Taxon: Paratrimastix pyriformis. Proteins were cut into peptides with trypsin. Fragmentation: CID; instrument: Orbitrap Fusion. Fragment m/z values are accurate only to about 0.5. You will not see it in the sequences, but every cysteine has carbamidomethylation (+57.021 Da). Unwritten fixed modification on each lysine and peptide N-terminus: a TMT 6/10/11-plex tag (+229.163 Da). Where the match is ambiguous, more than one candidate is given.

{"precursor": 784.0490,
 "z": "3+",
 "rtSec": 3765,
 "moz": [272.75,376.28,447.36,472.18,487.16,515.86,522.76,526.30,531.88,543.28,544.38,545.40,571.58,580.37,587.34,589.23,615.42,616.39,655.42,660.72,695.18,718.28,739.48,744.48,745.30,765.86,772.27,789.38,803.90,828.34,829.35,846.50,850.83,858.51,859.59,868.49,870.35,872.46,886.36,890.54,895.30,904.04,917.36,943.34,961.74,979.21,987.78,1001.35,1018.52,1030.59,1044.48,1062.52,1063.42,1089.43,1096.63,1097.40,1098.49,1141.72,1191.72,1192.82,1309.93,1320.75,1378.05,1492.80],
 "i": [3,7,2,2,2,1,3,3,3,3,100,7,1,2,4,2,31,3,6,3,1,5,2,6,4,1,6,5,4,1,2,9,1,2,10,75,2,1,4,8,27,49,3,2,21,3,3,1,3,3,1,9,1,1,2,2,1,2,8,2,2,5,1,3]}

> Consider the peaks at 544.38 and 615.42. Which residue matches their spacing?
Gap of 71.04 observed, consistent with residue mass 71.04 for alanine (A).

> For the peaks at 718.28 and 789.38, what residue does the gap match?
Observed 71.10, residue mass 71.04, matched to alanine (A).

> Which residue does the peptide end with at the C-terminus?
K = lysine.

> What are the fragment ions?
376.28 = y1 +K; 447.36 = y2 +A; 544.38 = y3 +P; 272.75 = y3²⁺; 615.42 = y4 +A; 744.48 = y5 +E; 858.51 = y6 +N; 1030.59 = y8 +GD; 589.23 = b3 +ETE; 718.28 = b4 +E; 789.38 = b5 +A; 890.54 = b6 +T; 1062.52 = b8 +AT; 1191.72 = b9 +E; 1320.75 = b10 +E; 660.72 = b10²⁺; 1492.80 = b12 +GD; 803.90 = b13²⁺ +N; 868.49 = b14²⁺ +E; 904.04 = b15²⁺ +A; 526.30 = y3-H2O; 587.34 = b9-H2O²⁺; 859.59 = b14-H2O²⁺; 895.30 = b15-H2O²⁺ or b15-NH3²⁺; 545.40 = y3 M+1; 616.39 = y4 M+1; 1063.42 = b8 M+1; 1192.82 = b9 M+1

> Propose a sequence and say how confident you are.
ETEEATATEEGDNEAPAK
P(correct): 99%

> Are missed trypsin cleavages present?
Zero missed sites.